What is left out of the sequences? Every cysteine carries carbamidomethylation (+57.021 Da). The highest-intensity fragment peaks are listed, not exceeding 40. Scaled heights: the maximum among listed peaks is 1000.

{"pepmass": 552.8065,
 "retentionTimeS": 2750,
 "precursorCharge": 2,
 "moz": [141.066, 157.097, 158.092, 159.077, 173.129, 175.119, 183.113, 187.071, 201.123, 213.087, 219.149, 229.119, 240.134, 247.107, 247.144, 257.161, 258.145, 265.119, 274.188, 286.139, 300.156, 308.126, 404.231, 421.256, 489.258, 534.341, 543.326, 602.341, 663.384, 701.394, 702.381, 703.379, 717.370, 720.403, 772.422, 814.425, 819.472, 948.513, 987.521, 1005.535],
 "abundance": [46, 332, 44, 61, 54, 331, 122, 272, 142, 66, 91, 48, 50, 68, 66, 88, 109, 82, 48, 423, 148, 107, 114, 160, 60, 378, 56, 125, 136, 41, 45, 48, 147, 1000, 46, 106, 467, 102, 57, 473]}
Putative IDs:
1) VGEVGEIFVR | 99%
PTMs: none; Bonds covered: 9 of 9; Source protein: Alpha-aminoadipate reductase (MMYC01_203516, A0A175W7A4); Measured neutral mass: 1103.598 Da; Residues the ladder does not order: none
Interpreted peaks: [(157.10, "b2"), (158.09, "y1-NH3"), (159.08, "GE-CO internal"), (175.12, "y1"), (187.07, "GE internal"), (201.12, "EV-CO internal"), (219.15, "FV-CO internal"), (229.12, "EV internal"), (247.14, "FV internal"), (257.16, "y2-NH3"), (258.15, "a3"), (274.19, "y2"), (286.14, "b3"), (300.16, "GEI internal"), (404.23, "y3-NH3"), (421.26, "y3"), (534.34, "y4"), (663.38, "y5"), (703.38, "y6-NH3"), (720.40, "y6"), (819.47, "y7"), (948.51, "y8"), (987.52, "y9-H2O"), (1005.54, "y9")]

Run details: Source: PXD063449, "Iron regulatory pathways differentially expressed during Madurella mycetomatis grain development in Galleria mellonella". The sample originates from Madurella mycetomatis. Mycelia grown 7 days in iron-deplete medium, ground in liquid nitrogen, SDS lysis, FASP tryptic digest; 250 ng peptides on Dionex RSLCnano with Q Exactive, 2 h 13 min gradient, Top15 DDA; Proteome Discoverer search. Experimental condition: strain: MM55; material: mycelia; treatment: iron limitation; time: 7 days; medium: iron-deplete yeast nitrogen base with glucose and glutamine, pH 6.5; extract: SDS lysate, FASP tryptic digest. Protein cleavage by trypsin. Acquisition: HCD on Q Exactive.